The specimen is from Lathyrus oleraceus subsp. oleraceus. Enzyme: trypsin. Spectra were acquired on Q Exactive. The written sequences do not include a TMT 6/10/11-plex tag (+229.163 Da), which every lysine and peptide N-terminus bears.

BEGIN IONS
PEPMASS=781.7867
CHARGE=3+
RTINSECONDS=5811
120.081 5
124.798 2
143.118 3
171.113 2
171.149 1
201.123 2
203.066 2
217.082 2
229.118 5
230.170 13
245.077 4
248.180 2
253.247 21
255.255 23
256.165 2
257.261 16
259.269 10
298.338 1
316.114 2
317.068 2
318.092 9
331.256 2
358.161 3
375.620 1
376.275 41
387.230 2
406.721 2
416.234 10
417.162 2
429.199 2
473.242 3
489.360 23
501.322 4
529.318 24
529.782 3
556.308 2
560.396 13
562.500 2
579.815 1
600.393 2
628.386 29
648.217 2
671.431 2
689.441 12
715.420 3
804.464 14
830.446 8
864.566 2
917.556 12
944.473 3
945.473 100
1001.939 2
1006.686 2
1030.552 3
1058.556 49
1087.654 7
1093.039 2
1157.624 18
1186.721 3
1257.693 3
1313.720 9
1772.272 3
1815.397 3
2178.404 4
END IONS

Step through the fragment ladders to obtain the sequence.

Neutral precursor mass: 2342.338 Da, from m/z 781.7867 at charge 3+.

We read the y series from the C-terminus, starting from water plus a proton (19.018):
y1 376.275: +357.257 = K(+229.16)
y2 489.360: +113.085 = L/I
y3 560.396: +71.036 = A
y4 689.441: +129.045 = E
y5 804.464: +115.023 = D
y6 917.556: +113.092 = L/I
y8 1087.654: +170.098 = possibly A + V, or G + L/I
y9 1186.721: +99.067 = V
Step from the final y ion to the whole peptide (MH+): 1156.62 = a gap, not read here

b series from the N-terminal end, starting value H+ (1.007):
b ion 416.234: +415.227 = possibly W, or A + D, or E + G, after taking off the terminal +229.16
b ion 529.318: +113.084 = L/I
b ion 628.386: +99.068 = V
b ion 715.420: +87.034 = S
b ion 830.446: +115.026 = D
b ion 945.473: +115.027 = D
b ion 1058.556: +113.083 = L/I
b ion 1157.624: +99.068 = V
b ion 1313.720: +156.096 = possibly R, or G + V

b 1313.720 plus y 1087.654 differs from the neutral mass plus two protons by 57.02 = G
b 1313.720 plus y 917.556 differs from the neutral mass plus two protons by 113.08 = L/I

These steps get as far as [415.227]LVSDDLVVGLLDEALK, leaving the gaps open. L stands for leucine or isoleucine, which have the same mass.

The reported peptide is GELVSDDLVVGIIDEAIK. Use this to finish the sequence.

(+229.16)-GE weighs 415.227, for the gap of 415.227.
The whole peptide comes to 2342.335 Da, against 2342.338 measured.

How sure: 0.99
Ions assigned: y(1) = 376.28, y(2) = 489.36, y(3) = 560.40, y(4) = 689.44, y(5) = 804.46, y(6) = 917.56, y(8) = 1087.65, y(9) = 1186.72, b(2) = 416.23, b(3) = 529.32, b(4) = 628.39, b(5) = 715.42, b(6) = 830.45, b(7) = 945.47, b(8) = 1058.56, b(9) = 1157.62, b(11) = 1313.72, y(4)-H2O = 671.43, a(3) = 501.32, a(4) = 600.39, int. GI-CO = 143.12, int. GI = 171.11, int. DL-CO = 201.12, int. SD = 203.07, int. DE-CO = 217.08, int. DL = 229.12, int. DE = 245.08, int. VVG = 256.17, int. DEA = 316.11, int. SDD = 318.09, int. IDE = 358.16, int. VSDD = 417.16, int. IDEA = 429.20, tag ion = 230.17